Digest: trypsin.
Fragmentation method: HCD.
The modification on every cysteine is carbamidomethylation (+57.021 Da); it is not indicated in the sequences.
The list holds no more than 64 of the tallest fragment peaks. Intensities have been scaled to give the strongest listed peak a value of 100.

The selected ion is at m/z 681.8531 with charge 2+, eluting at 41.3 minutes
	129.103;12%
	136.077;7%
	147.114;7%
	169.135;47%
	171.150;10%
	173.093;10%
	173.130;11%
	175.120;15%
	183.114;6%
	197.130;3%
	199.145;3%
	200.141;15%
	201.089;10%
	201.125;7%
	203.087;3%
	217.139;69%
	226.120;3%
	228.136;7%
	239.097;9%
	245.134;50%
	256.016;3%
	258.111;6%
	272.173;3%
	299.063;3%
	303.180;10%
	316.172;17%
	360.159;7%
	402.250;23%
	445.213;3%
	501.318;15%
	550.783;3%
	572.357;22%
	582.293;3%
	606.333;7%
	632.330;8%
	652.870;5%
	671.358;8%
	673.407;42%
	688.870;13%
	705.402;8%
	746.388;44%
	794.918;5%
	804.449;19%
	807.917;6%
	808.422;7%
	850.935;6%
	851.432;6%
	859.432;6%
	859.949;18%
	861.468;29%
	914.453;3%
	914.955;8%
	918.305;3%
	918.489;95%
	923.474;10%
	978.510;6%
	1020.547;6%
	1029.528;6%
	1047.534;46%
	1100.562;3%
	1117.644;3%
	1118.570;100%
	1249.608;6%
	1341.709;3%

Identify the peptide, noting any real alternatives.
LMAEGGMTAVVQR
Est. probability: 0.99

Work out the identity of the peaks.
171.150 internal VV-28, 173.093 internal TA, 175.120 y1, 199.145 internal VV, 200.141 internal VQ-28, 201.089 internal AE, 203.087 internal MA, 217.139 a2, 228.136 internal VQ, 245.134 b2, 258.111 internal AEG, 303.180 y2, 316.172 b3, 402.250 y3, 445.213 b4, 501.318 y4, 550.783 y11-18(2+), 572.357 y5, 673.407 y6, 804.449 y7, 861.468 y8, 918.489 y9, 1029.528 y10-18, 1047.534 y10, 1100.562 y11-18, 1118.570 y11, 1249.608 y12

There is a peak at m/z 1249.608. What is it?
m/z 1249.608 = y12; the last 12 residues (MAEGGMTAVVQR), charge 1+.

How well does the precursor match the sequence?
The calculated m/z is 681.8470, so the error is +8.9 ppm.